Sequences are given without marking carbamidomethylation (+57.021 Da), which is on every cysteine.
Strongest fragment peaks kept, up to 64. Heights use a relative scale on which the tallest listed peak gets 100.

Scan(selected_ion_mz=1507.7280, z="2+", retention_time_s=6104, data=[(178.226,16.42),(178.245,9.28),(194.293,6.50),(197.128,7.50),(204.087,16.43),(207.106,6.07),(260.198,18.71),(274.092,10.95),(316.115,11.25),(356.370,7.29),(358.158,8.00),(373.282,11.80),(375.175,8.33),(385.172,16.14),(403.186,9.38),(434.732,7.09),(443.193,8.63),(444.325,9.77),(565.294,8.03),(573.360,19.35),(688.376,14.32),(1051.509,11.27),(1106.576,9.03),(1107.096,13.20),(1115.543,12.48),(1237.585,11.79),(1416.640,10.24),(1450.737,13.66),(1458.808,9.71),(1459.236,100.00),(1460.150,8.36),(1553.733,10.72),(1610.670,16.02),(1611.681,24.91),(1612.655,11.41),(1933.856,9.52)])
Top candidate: DVNNFDQDFTREEPILT[Phospho]LVDEAIIK
Conf.: fairly confident, 90%
Modified residues: phosphorylation on T17
Bond coverage: 8 of 24
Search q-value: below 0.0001
Source protein: Protein kinase C epsilon type (Prkce, P16054)
Residues: 694-718
Taxon: Mus musculus
Assignments: y2 = 260.198; int. DEA = 316.115; y3 = 373.282; b4 = 443.193; y4 = 444.325; y5 = 573.360; y6 = 688.376; y19-98^2 = 1106.576; b13 = 1610.670; b13 iso1 = 1611.681; b16 = 1933.856

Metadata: The biological source of the sample is Mus musculus. The sample: strain: C57; material: sensorimotor cortex homogenate; treatment: monomeric alpha-synuclein (control); time: 3 months post-injection; extract: phosphopeptide enrichment (PolyMAC). Peptides were produced with trypsin as the protease. Mass spectrometer Orbitrap Fusion Lumos, fragmentation HCD.